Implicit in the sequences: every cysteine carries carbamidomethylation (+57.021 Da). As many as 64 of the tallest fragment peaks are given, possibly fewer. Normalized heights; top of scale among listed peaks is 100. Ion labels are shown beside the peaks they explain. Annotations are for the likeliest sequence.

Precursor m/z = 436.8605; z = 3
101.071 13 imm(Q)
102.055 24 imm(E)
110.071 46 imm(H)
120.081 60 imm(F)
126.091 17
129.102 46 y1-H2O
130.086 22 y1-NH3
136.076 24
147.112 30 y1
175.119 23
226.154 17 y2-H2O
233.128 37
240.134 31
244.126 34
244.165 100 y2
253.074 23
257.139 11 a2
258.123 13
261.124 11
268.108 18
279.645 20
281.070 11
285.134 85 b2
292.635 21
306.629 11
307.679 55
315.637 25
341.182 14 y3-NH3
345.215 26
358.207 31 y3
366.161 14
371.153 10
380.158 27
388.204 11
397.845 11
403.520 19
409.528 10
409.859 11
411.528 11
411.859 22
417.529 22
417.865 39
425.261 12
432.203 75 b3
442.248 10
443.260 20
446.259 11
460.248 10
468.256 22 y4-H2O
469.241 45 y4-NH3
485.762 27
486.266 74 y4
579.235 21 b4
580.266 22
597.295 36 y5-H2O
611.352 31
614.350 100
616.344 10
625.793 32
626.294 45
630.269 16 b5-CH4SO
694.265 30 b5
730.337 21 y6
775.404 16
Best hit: FHFM(ox)DEQNPK
Probability correct: 99%
PTMs: oxidation on M4
Error: -0.6 ppm
Backbone bonds with an ion: 8 of 9
Residues whose order the peaks leave open: F1-H2

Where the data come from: Recorded for this sample: run type: standard; material: synthetic tryptic peptide pool. Spectra were acquired by HCD fragmentation; the instrument was Orbitrap Fusion ETD. No biological sample was used; the peptides were synthesised.